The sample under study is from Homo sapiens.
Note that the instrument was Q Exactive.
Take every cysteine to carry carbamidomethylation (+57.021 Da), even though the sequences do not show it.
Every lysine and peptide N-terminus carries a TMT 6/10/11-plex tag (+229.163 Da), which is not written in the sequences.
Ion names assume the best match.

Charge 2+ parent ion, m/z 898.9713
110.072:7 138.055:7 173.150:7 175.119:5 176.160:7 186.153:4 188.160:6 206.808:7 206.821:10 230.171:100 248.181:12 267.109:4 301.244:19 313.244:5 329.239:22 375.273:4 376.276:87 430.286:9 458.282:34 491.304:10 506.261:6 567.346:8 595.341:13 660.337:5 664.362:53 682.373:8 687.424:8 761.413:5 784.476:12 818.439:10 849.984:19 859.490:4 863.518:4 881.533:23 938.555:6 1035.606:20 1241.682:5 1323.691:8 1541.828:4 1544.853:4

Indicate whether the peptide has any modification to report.
Yes, it has phosphorylation on S4.

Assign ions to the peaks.
376.276 -> y1 +K; 491.304 -> y2 +D; 687.424 -> y4 +PV; 784.476 -> y5 +P; 881.533 -> y6 +P; 938.555 -> y7 +G; 1035.606 -> y8 +P; 329.239 -> b1 +V; 458.282 -> b2 +E; 595.341 -> b3 +H; 863.518 -> y6-18; 1241.682 -> y10-98; 664.362 -> b4-98; 761.413 -> b5-98; 818.439 -> b6-98; 1323.691 -> b11-98; 301.244 -> a1; 430.286 -> a2; 567.346 -> a3; 849.984 -> parent-98^2; 267.109 -> internal EH; 506.261 -> internal PPPVD; 110.072 -> immonium H; 230.171 -> intact tag

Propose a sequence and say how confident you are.
VEHS[Phospho]PGPPPVDK
Match confidence: high, 99%

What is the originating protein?
YY1-associated protein 1 (YY1AP1, Q9H869), residues 721 to 732.

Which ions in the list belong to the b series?
b1, b2 and b3.

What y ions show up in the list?
y1, y2, y4, y5, y6, y7 and y8.

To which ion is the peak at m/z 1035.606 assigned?
m/z 1035.606 corresponds to y8, i.e. the last 8 residues (PGPPPVDK), charge 1+.